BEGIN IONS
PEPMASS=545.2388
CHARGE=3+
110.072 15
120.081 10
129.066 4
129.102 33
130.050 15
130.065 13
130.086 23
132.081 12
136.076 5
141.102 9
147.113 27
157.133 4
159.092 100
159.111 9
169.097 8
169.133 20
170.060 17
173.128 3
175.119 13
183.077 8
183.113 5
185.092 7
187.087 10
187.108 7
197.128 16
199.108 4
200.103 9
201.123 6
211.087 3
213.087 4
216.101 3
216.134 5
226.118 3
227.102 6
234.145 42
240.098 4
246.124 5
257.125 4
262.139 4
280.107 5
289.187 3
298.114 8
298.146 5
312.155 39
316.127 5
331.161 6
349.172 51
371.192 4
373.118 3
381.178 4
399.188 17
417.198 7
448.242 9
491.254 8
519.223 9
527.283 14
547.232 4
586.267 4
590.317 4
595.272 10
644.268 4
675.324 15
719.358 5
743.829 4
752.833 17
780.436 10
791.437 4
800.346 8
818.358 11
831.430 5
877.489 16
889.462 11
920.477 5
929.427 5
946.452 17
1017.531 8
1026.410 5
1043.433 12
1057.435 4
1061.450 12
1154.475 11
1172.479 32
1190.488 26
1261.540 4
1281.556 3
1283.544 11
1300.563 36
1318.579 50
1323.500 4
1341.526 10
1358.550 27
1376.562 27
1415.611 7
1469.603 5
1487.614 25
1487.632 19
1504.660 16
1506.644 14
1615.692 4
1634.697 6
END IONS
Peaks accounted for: 129.10: y(1)-H2O+, 130.05: b(1)+, 130.09: y(1)-NH3+, 147.11: y(1)+, 159.09: immonium W, 262.14: y(2)+, 316.13: b(2)+, 373.12: PC(+57.02)D internal, 519.22: y(4)+, 586.27: y(9)-H2O++, 595.27: y(9)++, 675.32: y(5)+, 743.83: y(11)-H2O++, 752.83: y(11)++, 929.43: y(7)-NH3+, 946.45: y(7)+, 1300.56: y(10)-H2O+, 1318.58: y(10)+, 1487.63: y(11)-NH3+, 1504.66: y(11)+
Suggested sequence: (+42.01)-SWEQDRDRPC(+57.02)DK (near certain)
PTMs: acetylation on the N-terminus and carbamidomethylation on C10 | Molecular formula: C66H100N22O25S | Calculated monoisotopic mass: 1632.6951 Da | Error: -0.3 ppm | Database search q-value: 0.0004 | From protein: Transcription factor Sox-8 (LOC118272886, A0A9R0EMA2) | Residues: 2-13 | Species: Spodoptera frugiperda | Precursor neutral mass: 1632.695 Da | Order taken from the database: Q4-D5, R6-D7, P9-C10

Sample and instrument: Species in the dataset: Spodoptera frugiperda and Trichoplusia ni. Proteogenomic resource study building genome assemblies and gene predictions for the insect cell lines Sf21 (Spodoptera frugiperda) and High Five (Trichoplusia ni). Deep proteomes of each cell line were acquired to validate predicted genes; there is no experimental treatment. Recorded for this sample: strain: Sf21; material: cells; extract: tryptic peptides, high pH reversed-phase prefractionated; method: MaxQuant Andromeda peak list, HCD FTMS. Peptides were generated by digestion with trypsin. Where isotope peaks gave a fragment's charge, it was converted to its singly charged m/z.